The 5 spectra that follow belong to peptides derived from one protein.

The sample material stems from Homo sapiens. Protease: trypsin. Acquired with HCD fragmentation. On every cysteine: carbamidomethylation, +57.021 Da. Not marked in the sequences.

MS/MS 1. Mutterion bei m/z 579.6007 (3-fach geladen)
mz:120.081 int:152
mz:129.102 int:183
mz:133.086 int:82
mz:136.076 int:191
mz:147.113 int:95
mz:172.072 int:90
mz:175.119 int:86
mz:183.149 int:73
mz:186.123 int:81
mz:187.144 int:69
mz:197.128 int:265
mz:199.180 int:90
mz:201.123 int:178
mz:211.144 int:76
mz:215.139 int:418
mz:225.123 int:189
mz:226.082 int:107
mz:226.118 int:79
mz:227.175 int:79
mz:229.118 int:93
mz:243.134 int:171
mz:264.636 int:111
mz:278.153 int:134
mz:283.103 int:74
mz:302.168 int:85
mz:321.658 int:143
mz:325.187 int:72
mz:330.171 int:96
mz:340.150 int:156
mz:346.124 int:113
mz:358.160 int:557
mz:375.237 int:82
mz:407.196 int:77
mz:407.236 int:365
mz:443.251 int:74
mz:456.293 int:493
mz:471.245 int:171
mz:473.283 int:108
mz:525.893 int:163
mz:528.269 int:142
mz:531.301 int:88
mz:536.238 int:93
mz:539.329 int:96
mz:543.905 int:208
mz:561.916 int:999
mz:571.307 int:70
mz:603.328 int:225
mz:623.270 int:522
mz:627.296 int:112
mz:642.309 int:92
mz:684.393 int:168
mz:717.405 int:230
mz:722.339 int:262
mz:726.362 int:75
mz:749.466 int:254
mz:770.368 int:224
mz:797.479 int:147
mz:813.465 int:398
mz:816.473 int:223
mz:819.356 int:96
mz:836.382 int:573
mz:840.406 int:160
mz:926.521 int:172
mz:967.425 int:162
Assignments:
147.11	y1 +K
278.15	y2 +M
407.20	y3 +E
536.24	y4 +E
623.27	y5 +S
722.34	y6 +V
836.38	y7 +N
967.43	y8 +M
243.13	b2 +[Acetyl]-SL
358.16	b3 +D
471.25	b4 +I
528.27	b5 +G
642.31	b6 +N
770.37	b7 +Q
129.10	y1-H2O
819.36	y7-NH3
225.12	b2-H2O
340.15	b3-H2O
215.14	a2
443.25	a4
346.12	internal-SEE
Peptide: [Acetyl]-SLDIGNQMNVSEEMK (prob. 99%)

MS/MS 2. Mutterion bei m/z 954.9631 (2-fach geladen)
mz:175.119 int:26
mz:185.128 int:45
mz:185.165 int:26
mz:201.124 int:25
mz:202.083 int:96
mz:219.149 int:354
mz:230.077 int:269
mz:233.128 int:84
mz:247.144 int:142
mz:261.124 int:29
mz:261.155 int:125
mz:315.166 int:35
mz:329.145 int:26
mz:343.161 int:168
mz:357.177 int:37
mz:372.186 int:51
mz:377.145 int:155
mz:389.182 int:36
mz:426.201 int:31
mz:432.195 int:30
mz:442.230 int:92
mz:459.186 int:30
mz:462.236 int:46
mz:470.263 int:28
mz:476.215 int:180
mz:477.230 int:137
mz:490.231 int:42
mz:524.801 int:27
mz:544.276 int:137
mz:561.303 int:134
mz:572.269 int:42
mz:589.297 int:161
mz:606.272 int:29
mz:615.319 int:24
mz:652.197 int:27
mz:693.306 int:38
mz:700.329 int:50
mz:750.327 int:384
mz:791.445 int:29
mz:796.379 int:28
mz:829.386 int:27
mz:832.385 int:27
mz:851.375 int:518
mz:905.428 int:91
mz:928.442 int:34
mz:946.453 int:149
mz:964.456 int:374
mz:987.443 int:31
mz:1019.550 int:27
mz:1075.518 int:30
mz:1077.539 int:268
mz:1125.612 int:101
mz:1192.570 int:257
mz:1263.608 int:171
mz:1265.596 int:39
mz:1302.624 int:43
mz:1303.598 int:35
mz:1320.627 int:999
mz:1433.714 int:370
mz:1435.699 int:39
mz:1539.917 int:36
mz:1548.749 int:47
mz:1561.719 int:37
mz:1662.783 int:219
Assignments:
261.16	y2 +NK
477.23	y4 +SE
606.27	y5 +E
693.31	y6 +S
750.33	y7 +G
851.38	y8 +T
964.46	y9 +L
1077.54	y10 +L
1192.57	y11 +D
1263.61	y12 +A
1320.63	y13 +G
1433.71	y14 +I
1548.75	y15 +N[Deamidated]
1662.78	y16 +N
905.43	y17++ +F
247.14	b2 +VF
476.22	b4 +NN[Deamidated]
589.30	b5 +I
832.39	b8 +GAD
372.19	y3-H2O
1302.62	y13-H2O
1303.60	y13-NH3
459.19	b4-NH3
572.27	b5-NH3
700.33	b7-NH3
928.44	b9-NH3
219.15	a2
561.30	a5
946.45	p-NH3++
202.08	internal-NN[Deamidated]-CO
230.08	internal-NN[Deamidated]
343.16	internal-NN[Deamidated]I
357.18	internal-N[Deamidated]IGA
377.15	internal-FNN[Deamidated]
490.23	internal-FNN[Deamidated]I
Peptide: VFNN[Deamidated]IGADLLTGSESENK (prob. 85%) / VFN[Deamidated]NIGADLLTGSESENK (prob. 15%)
The peaks do not settle the modification site.

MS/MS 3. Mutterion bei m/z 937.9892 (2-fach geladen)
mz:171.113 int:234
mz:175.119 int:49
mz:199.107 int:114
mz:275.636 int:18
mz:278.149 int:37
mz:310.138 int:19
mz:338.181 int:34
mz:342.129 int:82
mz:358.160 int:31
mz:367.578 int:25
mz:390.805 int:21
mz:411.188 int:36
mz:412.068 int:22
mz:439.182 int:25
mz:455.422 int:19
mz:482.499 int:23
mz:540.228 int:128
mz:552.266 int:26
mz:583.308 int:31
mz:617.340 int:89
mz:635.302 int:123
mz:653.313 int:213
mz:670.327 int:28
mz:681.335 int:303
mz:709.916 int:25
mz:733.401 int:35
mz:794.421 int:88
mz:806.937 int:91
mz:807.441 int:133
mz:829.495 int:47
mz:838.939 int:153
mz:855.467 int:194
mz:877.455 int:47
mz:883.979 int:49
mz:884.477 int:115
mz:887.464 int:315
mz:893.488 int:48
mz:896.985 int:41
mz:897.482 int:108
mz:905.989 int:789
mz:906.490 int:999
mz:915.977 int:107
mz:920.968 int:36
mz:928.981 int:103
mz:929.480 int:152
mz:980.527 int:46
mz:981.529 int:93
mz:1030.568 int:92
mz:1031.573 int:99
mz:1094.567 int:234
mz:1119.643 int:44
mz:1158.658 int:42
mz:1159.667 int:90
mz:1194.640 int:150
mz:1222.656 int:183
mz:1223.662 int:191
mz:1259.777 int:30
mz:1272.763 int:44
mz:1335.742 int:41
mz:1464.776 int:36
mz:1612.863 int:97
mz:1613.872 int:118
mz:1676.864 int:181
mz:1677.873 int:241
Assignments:
175.12	y1 +R
338.18	y2 +Y
681.34	y5 +PM[Oxidation]V
794.42	y6 +L
893.49	y7 +V
980.53	y8 +S
1094.57	y9 +N
1222.66	y10 +K
1335.74	y11 +I
1464.78	y12 +E
1676.86	y14 +PD
838.94	y14++
887.46	y15++ +P
199.11	b2 +TP
411.19	b4 +PD
540.23	b5 +E
653.31	b6 +I
1194.64	b11
617.34	y5-CH4SO
829.50	y7-CH4SO
1030.57	y9-CH4SO
1158.66	y10-CH4SO
1612.86	y14-CH4SO
806.94	y14-CH4SO++
855.47	y15-CH4SO++
278.15	b3-H2O
635.30	b6-H2O
171.11	a2
905.99	p-CH4SO++
928.98	p-H2O++
929.48	p-NH3++
310.14	internal-PPD
342.13	internal-PDE
358.16	internal-DEI
439.18	internal-PPDE
552.27	internal-PPDEI
583.31	internal-PDEIK
807.44	y14-CH4SO++ 13C
906.49	p-CH4SO++ 13C
1031.57	y9-CH4SO 13C
1223.66	y10 13C
1613.87	y14-CH4SO 13C
1677.87	y14 13C
Peptide: TPPDEIKNSVLPM[Oxidation]VYR (prob. 99%)

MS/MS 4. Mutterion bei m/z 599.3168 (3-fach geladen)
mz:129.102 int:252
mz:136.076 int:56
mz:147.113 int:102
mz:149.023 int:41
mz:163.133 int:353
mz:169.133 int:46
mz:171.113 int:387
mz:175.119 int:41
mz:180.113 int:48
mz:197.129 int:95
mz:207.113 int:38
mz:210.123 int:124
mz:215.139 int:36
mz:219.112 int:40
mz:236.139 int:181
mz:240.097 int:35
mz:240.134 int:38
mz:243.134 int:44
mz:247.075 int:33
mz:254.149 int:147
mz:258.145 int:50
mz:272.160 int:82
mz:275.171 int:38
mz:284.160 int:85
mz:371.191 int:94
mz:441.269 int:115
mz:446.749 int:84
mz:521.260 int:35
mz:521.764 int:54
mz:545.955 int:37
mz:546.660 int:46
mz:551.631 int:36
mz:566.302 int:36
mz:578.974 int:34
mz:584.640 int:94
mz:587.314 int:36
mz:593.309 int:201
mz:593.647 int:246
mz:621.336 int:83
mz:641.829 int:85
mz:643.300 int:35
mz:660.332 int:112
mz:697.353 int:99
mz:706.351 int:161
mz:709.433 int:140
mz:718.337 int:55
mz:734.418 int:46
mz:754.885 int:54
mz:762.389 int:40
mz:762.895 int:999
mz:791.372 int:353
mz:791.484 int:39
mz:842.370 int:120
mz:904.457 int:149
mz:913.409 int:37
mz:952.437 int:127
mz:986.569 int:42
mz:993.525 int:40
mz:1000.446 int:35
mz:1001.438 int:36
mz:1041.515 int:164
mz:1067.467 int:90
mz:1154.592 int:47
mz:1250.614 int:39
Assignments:
147.11	y1 +K
275.17	y2 +Q
660.33	y5 +QEQ
791.37	y6 +M
904.46	y7 +I
1041.52	y8 +H
521.26	y8++
1154.59	y9 +L
641.83	y10++ +Q
706.35	y11++ +E
762.90	y12++ +L
551.63	y13+++ +K
272.16	b2 +[Acetyl]-TK
446.75	b7++
697.35	b11++
129.10	y1-H2O
258.15	y2-NH3
643.30	y5-NH3
254.15	b2-H2O
593.31	p-H2O+++
593.65	p-NH3+++
215.14	internal-LE-CO
243.13	internal-LE
371.19	internal-LEQ
Peptide: [Acetyl]-TKLEQLHIMQEQQK (prob. 98%)

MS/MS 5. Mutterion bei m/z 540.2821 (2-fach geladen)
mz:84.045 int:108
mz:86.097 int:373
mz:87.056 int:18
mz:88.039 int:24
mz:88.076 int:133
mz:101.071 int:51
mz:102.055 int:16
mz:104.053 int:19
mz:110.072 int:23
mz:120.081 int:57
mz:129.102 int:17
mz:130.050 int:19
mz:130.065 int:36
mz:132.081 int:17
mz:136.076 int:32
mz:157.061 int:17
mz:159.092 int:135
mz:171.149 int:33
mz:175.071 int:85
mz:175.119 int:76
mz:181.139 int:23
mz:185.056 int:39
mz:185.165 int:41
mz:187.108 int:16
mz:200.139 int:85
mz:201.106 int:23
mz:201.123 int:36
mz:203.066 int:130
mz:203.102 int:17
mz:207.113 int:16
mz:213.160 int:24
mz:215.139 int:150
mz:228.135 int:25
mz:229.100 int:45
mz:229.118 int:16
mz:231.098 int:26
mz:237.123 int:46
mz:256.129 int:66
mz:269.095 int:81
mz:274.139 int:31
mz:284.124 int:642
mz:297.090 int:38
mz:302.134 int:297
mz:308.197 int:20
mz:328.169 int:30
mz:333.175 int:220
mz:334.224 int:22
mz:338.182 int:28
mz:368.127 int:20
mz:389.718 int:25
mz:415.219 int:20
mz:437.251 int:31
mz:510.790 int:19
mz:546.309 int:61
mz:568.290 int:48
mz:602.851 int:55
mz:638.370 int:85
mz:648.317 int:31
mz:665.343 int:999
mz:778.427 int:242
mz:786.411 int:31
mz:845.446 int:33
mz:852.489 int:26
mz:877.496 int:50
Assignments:
175.12	y1 +R
338.18	y2 +Y
437.25	y3 +V
568.29	y4 +M
665.34	y5 +P
333.18	y5++
778.43	y6 +L
389.72	y6++
877.50	y7 +V
203.07	b2 +N[Deamidated]S
302.13	b3 +V
415.22	b4 +L
648.32	y5-NH3
185.06	b2-H2O
284.12	b3-H2O
88.04	a1
175.07	a2
274.14	a3
185.17	internal-VL-CO
187.11	internal-SV
201.11	internal-PM-CO
213.16	internal-VL
229.10	internal-PM
328.17	internal-PMV
86.10	immonium L/I
104.05	immonium M
136.08	immonium Y
Peptide: N[Deamidated]SVLPMVYR (prob. 99%)

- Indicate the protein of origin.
  SCY1-like protein 2 (SCYL2, Q6P3W7).

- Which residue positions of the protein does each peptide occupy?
  TPPDEIKNSVLPMVYR (440-455), NSVLPMVYR (447-455), TKLEQLHIMQEQQK (608-621), SLDIGNQMNVSEEMK (622-636), VFNNIGADLLTGSESENK (648-665).

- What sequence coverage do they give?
  7% coverage, from 63 of 929 residues.